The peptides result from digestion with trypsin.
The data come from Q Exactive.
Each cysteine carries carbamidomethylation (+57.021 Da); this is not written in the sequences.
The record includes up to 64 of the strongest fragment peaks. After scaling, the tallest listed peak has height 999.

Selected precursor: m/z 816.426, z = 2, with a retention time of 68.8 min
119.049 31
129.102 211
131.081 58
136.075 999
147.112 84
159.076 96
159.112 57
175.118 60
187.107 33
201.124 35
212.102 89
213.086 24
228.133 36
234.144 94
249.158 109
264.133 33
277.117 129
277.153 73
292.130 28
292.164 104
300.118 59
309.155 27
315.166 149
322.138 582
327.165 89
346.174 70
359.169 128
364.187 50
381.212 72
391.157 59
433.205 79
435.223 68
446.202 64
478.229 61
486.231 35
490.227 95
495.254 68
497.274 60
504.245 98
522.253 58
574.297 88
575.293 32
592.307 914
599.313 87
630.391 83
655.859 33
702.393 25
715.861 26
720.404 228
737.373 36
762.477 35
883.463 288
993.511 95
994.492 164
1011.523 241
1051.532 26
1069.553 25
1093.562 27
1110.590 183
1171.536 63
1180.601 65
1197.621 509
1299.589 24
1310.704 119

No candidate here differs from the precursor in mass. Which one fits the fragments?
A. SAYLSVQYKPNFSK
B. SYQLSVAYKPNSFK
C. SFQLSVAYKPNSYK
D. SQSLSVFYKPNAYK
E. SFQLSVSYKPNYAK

It's A: SAYLSVQYKPNFSK.

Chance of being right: 99%
Marked peaks:
147.11,y1
234.14,y2
381.21,y3
495.25,y4
592.31,y5
720.40,y6
883.46,y7
1011.52,y8
1110.59,y9
1197.62,y10
599.31,y10++
1310.70,y11
655.86,y11++
159.08,b2
322.14,b3
435.22,b4
522.25,b5
129.10,y1-H2O
364.19,y3-NH3
478.23,y4-NH3
574.30,y5-H2O
702.39,y6-H2O
993.51,y8-H2O
994.49,y8-NH3
1093.56,y9-NH3
1180.60,y10-NH3
504.25,b5-H2O
131.08,a2
159.11,int(SV-CO)
187.11,int(SV)
201.12,int(LS)
212.10,int(PN)
228.13,int(VQ)
249.16,int(YL-CO)
264.13,int(QY-CO)
277.15,int(YL)
292.13,int(QY)
292.16,int(YK)
315.17,int(SVQ)
359.17,int(PNF)
446.20,int(PNFS)
136.08,imm(Y)